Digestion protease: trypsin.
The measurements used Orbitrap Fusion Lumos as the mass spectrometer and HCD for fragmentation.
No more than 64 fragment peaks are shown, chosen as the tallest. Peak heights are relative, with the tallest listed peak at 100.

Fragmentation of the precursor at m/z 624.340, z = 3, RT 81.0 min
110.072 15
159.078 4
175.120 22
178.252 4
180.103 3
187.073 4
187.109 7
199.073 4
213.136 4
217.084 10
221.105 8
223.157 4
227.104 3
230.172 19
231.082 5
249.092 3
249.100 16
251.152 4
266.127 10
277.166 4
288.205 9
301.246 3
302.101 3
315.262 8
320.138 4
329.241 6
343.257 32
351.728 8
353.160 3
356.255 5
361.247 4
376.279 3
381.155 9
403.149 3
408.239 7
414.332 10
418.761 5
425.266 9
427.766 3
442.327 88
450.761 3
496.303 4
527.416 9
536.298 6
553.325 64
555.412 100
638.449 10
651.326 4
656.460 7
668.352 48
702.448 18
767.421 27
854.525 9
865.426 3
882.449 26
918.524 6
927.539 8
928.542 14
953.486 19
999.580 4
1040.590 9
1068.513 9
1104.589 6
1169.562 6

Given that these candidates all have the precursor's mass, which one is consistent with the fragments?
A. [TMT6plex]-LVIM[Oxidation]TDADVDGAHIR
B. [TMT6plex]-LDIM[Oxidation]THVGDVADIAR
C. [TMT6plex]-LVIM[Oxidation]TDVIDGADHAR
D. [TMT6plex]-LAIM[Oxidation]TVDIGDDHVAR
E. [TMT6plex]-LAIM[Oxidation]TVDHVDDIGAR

[TMT6plex]-LVIM[Oxidation]TDADVDGAHIR, choice A.

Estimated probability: 99%
Fragment assignments: b3 (555.412), b2 (442.327), y5 (553.325), y6 (668.352), b1 (343.257), y7 (767.421), y8 (882.449), y1 (175.120), y9 (953.486), tag ion (230.172), b4 (702.448), H immonium (110.072), internal TD (217.084), a2 (414.332), internal GAH (266.127), b4-CH4SO (638.449), b6-CH4SO (854.525), y3 (425.266), y2 (288.205), internal DGAH (381.155), b8-CH4SO (1040.590), y10 (1068.513), a3 (527.416), a1 (315.262), y3-NH3 (408.239), y11 (1169.562), b6 (918.524), y5-NH3 (536.298), b8 (1104.589), internal M[Oxidation]T-H2O (231.082), y6-NH3 (651.326), y3^2 (213.136), y4 (496.303), y5^2 (277.166), internal DA (187.073), internal DA-CO (159.078), internal HI (251.152), internal TD-H2O (199.073), internal HI-CO (223.157), internal DAD (302.101), internal TDAD (403.149), internal M[Oxidation]T (249.092), y8-NH3 (865.426)